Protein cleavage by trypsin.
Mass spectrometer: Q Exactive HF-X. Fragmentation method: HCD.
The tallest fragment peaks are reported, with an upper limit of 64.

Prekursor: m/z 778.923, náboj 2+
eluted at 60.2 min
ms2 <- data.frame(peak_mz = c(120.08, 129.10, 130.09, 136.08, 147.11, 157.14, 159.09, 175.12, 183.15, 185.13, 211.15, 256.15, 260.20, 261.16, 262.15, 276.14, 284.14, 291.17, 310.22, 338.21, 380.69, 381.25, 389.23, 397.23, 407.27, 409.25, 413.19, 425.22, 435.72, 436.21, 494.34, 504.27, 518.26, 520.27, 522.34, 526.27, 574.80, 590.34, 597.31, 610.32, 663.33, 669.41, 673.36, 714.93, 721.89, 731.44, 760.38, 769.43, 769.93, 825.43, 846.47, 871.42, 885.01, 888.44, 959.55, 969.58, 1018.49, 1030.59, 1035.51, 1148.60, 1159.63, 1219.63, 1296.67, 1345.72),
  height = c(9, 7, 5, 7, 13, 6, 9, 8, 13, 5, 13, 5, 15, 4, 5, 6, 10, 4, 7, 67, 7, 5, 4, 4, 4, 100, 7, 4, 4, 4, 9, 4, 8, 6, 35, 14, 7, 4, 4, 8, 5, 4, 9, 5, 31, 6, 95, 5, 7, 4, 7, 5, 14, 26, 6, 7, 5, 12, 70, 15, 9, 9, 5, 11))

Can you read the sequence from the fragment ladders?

For the precursor at m/z 778.923 in charge state 2+, the neutral mass is 1555.831 Da.

y-ion series, C-terminus onward, starting at 19.018 (water plus a proton):
y1 175.12: +156.10 = R
y2 262.15: +87.03 = S
y3 425.22: +163.07 = Y
y4 526.27: +101.05 = T
y5 663.33: +137.06 = H
y6 760.38: +97.05 = P
y7 888.44: +128.06 = Q
y8 1035.51: +147.07 = F
y9 1148.60: +113.09 = L/I
y10 1219.63: +71.03 = A
Step from the last y ion to MH+: 337.21 = a stretch that the mass alone does not identify

b series read N-terminus first; origin at a proton (1.007):
b(n) 338.21: +337.20 = a stretch that the mass alone does not identify
b(n) 409.25: +71.04 = A
b(n) 522.34: +113.09 = L/I
b(n) 669.41: +147.07 = F

From these steps alone: (337.20 Da)ALFQPHTYSR. Mass does not tell L from I, so L stands for either.

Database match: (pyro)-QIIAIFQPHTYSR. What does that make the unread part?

337.20 = (pyro)-QII (calculated 337.200)
Whole peptide: calculated 1555.815 Da, measured 1555.831.

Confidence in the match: firm
Assigned peaks: [(175.12, "y1"), (262.15, "y2"), (425.22, "y3"), (526.27, "y4"), (663.33, "y5"), (760.38, "y6"), (380.69, "y6++"), (888.44, "y7"), (1035.51, "y8"), (518.26, "y8++"), (1148.60, "y9"), (574.80, "y9++"), (1219.63, "y10"), (610.32, "y10++"), (338.21, "b3"), (409.25, "b4"), (522.34, "b5"), (669.41, "b6"), (871.42, "y7-NH3"), (435.72, "y7-H2O++"), (436.21, "y7-NH3++"), (1018.49, "y8-NH3"), (310.22, "a3"), (494.34, "a5"), (157.14, "internal IA-CO"), (185.13, "internal IA"), (261.16, "internal IF"), (276.14, "internal FQ"), (120.08, "Imm-F"), (136.08, "Imm-Y")]